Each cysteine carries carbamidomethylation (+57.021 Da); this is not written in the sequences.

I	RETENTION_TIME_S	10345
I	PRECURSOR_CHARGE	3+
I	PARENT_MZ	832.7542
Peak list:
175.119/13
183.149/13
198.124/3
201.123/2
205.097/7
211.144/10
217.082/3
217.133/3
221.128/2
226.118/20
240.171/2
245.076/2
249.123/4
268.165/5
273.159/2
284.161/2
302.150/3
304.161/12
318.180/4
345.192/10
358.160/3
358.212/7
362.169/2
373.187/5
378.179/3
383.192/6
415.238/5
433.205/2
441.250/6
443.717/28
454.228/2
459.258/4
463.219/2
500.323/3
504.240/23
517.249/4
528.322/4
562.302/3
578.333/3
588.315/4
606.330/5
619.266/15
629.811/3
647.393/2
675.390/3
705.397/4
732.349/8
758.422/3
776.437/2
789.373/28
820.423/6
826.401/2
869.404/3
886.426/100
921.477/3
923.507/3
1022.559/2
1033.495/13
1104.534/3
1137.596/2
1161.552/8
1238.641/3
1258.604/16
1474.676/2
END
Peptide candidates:
1) FGLPIFTFVDTPGAFPGIDAEER | 99%
Mods: none | Explained intensity: 88% | Bond coverage: 21 of 22 | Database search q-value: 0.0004 | Source protein: Acetyl-coenzyme A carboxylase carboxyl transferase subunit alpha (accA, Q1LPF3) | Protein's organism: Cupriavidus metallidurans
Identified fragments: y1 = 175.12, y2 = 304.16, y3 = 433.21, y4 = 504.24, y5 = 619.27, y6 = 732.35, y7 = 789.37, y8 = 886.43, y8++ = 443.72, y9 = 1033.50, y9++ = 517.25, y10 = 1104.53, y11 = 1161.55, y12 = 1258.60, y12++ = 629.81, y14 = 1474.68, b2 = 205.10, b3 = 318.18, b4 = 415.24, b5 = 528.32, b6 = 675.39, b7 = 776.44, b8 = 923.51, b9 = 1022.56, b10 = 1137.60, b11 = 1238.64, y8-NH3 = 869.40, b7-H2O = 758.42, a5 = 500.32, a6 = 647.39, internal LP-CO = 183.15, internal LP = 211.14, internal DT = 217.08, internal FT-CO = 221.13, internal PGA = 226.12, internal FT = 249.12, internal GLP = 268.17, internal FPG = 302.15, internal PIF = 358.21, internal FVD = 362.17, internal PGAF = 373.19, internal PGID = 383.19, internal PGIDA = 454.23, internal PIFT = 459.26, internal TFVD = 463.22, internal PIFTF = 606.33, internal PIFTFV = 705.40

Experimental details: Sample source (organism): Cupriavidus metallidurans CH34. The sample: medium: Tris-buffered mineral salt medium with sodium gluconate. Enzyme used for proteolysis: trypsin. Instrument: Orbitrap Exploris 480 (fragmentation by HCD).